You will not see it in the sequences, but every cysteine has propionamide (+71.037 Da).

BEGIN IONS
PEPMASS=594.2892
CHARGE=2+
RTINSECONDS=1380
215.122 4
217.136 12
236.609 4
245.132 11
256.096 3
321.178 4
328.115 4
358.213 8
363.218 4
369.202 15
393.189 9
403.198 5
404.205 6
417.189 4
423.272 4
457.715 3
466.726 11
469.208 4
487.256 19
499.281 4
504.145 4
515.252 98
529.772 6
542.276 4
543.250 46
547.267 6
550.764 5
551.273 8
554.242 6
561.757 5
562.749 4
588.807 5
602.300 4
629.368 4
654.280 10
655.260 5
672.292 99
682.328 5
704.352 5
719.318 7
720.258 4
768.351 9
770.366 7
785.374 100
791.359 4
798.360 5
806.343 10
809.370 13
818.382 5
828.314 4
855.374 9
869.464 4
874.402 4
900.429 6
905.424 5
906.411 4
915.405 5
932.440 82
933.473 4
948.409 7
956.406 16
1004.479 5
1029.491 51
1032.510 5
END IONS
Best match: SAPFIECHGR [low, 55%]; alternatively ASPFLECHGR [low, 40%]
Different peptides fit this precursor.
Annotation (first sequence): 369.202 = y3 +HGR, 543.250 = y4 +C, 672.292 = y5 +E, 785.374 = y6 +I, 393.189 = y6++, 932.440 = y7 +F, 466.726 = y7++, 1029.491 = y8 +P, 515.252 = y8++, 550.764 = y9++ +A, 403.198 = b4, 654.280 = y5-H2O, 655.260 = y5-NH3, 768.351 = y6-NH3, 915.405 = y7-NH3, 457.715 = y7-H2O++, 358.213 = int(PFI), 487.256 = int(PFIE), 554.242 = int(IECH), 798.360 = int(PFIECH)

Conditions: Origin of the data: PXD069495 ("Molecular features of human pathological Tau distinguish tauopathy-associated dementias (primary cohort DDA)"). Source species: Homo sapiens. Recorded for this sample: material: cerebral cortex; clinical group: Alzheimer disease; extract: sarkosyl-insoluble fraction. Enzyme: trypsin. The instrument in this experiment was timsTOF Pro.